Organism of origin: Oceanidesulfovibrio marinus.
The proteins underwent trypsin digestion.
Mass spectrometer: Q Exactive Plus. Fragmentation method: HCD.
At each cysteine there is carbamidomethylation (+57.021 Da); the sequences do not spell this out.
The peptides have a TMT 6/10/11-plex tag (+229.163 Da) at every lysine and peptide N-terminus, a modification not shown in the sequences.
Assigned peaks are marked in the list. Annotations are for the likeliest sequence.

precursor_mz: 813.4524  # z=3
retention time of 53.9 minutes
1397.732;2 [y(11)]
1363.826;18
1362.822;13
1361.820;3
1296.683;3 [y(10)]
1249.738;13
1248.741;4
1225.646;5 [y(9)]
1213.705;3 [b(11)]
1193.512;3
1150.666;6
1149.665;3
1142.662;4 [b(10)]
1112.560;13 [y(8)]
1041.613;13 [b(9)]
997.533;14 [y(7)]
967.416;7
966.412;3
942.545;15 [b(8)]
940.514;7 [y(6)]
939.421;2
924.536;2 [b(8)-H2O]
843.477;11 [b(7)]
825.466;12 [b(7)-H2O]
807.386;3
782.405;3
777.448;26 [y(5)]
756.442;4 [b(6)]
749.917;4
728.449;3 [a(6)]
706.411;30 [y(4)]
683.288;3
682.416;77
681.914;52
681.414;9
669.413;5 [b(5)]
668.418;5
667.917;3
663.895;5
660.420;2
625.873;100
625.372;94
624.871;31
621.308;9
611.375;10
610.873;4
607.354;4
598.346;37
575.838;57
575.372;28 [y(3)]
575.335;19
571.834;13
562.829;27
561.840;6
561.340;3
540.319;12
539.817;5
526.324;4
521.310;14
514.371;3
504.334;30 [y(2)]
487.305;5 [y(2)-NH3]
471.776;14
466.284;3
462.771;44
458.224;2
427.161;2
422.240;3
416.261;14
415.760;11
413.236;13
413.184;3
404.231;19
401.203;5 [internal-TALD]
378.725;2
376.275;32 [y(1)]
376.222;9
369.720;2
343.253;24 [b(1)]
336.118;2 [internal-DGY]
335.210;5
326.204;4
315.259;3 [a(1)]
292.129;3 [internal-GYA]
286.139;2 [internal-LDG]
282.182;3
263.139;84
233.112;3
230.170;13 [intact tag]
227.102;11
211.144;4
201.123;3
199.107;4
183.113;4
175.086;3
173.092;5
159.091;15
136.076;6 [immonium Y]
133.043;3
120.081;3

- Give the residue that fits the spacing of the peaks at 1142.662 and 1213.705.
  The spacing of 71.043 matches alanine (A), whose residue mass is 71.037.

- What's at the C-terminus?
  Lysine (K)

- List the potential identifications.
    IPGTASSVVTALDGYAMAQK (confidence 99%)